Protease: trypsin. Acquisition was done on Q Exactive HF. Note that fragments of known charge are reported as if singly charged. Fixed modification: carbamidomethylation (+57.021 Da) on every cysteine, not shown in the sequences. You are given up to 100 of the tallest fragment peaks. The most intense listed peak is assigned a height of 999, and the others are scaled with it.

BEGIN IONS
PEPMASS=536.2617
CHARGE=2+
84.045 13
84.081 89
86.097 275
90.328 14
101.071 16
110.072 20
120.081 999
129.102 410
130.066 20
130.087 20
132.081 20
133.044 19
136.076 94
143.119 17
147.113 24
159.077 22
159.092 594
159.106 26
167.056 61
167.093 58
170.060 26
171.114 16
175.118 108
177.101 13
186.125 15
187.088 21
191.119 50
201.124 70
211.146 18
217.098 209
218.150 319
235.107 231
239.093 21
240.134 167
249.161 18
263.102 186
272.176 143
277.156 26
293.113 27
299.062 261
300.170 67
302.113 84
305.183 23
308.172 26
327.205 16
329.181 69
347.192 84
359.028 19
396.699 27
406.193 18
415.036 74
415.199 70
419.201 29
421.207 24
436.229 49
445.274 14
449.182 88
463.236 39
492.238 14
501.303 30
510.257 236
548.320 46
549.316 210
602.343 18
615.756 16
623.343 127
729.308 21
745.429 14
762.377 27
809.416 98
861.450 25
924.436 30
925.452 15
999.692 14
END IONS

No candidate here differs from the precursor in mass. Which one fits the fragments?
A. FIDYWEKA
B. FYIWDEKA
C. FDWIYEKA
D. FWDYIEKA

FDWIYEKA, labeled C. Counting the matched b and y ions gives 3 for A, 3 for B, 8 for C and 5 for D.

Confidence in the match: near certain, 99%
Peaks accounted for: immonium E-H2O (84.045), immonium K-NH3 (84.081), immonium L/I (86.097), immonium F (120.081), immonium Y (136.076), immonium W (159.092), y_2-NH3 (201.124), y_2 (218.150), a_2 (235.107), int IY-CO (249.161), b_2 (263.102), int WI-CO (272.176), int IY (277.156), int YE (293.113), int WI (300.170), int DW (302.113), y_3-H2O (329.181), y_3 (347.192), y_6-NH3++ (396.699), int DWI (415.199), int YEK (421.207), b_3 (449.182), int WIY (463.236), y_4-H2O (492.238), y_4 (510.257), y_5 (623.343), y_6 (809.416), y_7 (924.436)